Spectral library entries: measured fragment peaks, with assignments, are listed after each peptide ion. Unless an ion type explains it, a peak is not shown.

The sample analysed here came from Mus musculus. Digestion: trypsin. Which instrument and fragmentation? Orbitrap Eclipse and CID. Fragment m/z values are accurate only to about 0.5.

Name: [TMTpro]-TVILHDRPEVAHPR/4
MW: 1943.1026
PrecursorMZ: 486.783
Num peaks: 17
272.15 5 y2
405.51 76 y10^3
434.78 9 b5^2
443.16 46 y11^3
456.14 20 b9^3
472.21 15 y8-H2O^2
480.12 10 y4
481.31 16 y8^2
505.42 48 b2
539.12 53 y9^2
607.29 72 y10^2
618.42 57 b3
619.61 21 b3 iso1
664.25 100 y11^2
731.44 20 b4
732.50 10 b4 iso1
768.87 13 b11^2
Conf.: 0.99

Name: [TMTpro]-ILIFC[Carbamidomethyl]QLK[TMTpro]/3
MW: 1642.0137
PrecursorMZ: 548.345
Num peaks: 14
396.27 14 b4^2
426.86 13 y4^2
451.43 100 y1
476.38 29 b5^2
500.18 13 y5^2
564.58 30 y2
597.06 87 b7^2
644.49 31 b3
645.49 6 b3 iso1
692.44 9 y3
791.67 28 b4
951.64 5 b5
952.62 2 b5 iso1
1079.66 6 b6
Conf.: 0.99